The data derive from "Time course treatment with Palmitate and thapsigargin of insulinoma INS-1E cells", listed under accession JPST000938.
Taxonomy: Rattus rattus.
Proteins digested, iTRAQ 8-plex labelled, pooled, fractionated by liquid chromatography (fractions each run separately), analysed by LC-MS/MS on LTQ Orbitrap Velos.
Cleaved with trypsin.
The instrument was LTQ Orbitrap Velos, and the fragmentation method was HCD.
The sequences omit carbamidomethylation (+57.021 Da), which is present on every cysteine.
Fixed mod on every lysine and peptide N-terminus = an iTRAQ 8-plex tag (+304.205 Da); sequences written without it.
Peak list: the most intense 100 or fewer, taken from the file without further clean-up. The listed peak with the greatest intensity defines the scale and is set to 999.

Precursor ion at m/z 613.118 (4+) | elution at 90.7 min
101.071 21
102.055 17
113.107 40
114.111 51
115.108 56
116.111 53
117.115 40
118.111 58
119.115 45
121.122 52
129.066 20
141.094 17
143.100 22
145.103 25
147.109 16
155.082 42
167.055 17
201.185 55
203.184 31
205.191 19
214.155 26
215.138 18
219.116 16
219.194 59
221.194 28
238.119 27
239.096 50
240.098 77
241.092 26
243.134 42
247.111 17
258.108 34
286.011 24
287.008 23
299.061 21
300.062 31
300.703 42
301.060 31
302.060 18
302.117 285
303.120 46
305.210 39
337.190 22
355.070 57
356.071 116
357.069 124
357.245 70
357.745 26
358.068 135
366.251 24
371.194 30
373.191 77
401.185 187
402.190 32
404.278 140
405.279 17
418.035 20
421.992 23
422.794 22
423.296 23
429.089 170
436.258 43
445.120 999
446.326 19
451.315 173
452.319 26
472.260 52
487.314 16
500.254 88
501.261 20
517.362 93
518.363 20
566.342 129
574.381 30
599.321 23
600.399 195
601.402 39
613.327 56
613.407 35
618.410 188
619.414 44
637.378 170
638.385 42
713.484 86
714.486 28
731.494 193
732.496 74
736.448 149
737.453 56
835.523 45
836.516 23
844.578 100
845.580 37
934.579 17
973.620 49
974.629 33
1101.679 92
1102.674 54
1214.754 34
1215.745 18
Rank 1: VLTILEQIPGM(+15.99)VVVADK [0.98]
Chemical formula: C97[13C]14H193N25[15N]2O31S
Share of listed intensity explained: 54%
Bonds covered: 14 of 16
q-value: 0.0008
Order taken from the database: P9-M11
Fragment annotation:
| m/z | ion |
|---|---|
| 101.071 | Imm-Q |
| 102.055 | Imm-E |
| 113.107 | reporter ion |
| 114.111 | reporter ion |
| 115.108 | reporter ion |
| 116.111 | reporter ion |
| 117.115 | reporter ion |
| 118.111 | reporter ion |
| 119.115 | reporter ion |
| 121.122 | reporter ion |
| 302.117 | internal-PGM(+15.99) |
| 303.120 | internal-PGM(+15.99) isotope |
| 305.210 | tag ion |
| 371.194 | internal-LEQ |
| 401.185 | internal-PGM(+15.99)V |
| 402.190 | internal-PGM(+15.99)V isotope |
| 404.278 | b1+ |
| 405.279 | b1+ isotope |
| 451.315 | y1+ |
| 452.319 | y1+ isotope |
| 500.254 | internal-PGM(+15.99)VV |
| 501.261 | internal-PGM(+15.99)VV isotope |
| 517.362 | b2+ |
| 518.363 | b2+ isotope |
| 566.342 | y2+ |
| 599.321 | internal-PGM(+15.99)VVV |
| 600.399 | b3-H2O+ |
| 601.402 | b3-H2O+ isotope |
| 618.410 | b3+ |
| 619.414 | b3+ isotope |
| 637.378 | y3+ |
| 638.385 | y3+ isotope |
| 713.484 | b4-H2O+ |
| 714.486 | b4-H2O+ isotope |
| 731.494 | b4+ |
| 732.496 | b4+ isotope |
| 736.448 | y4+ |
| 737.453 | y4+ isotope |
| 835.523 | y5+ |
| 836.516 | y5+ isotope |
| 844.578 | b5+ |
| 845.580 | b5+ isotope |
| 934.579 | y6+ |
| 973.620 | b6+ |
| 974.629 | b6+ isotope |
| 1101.679 | b7+ |
| 1102.674 | b7+ isotope |
| 1214.754 | b8+ |
| 1215.745 | b8+ isotope |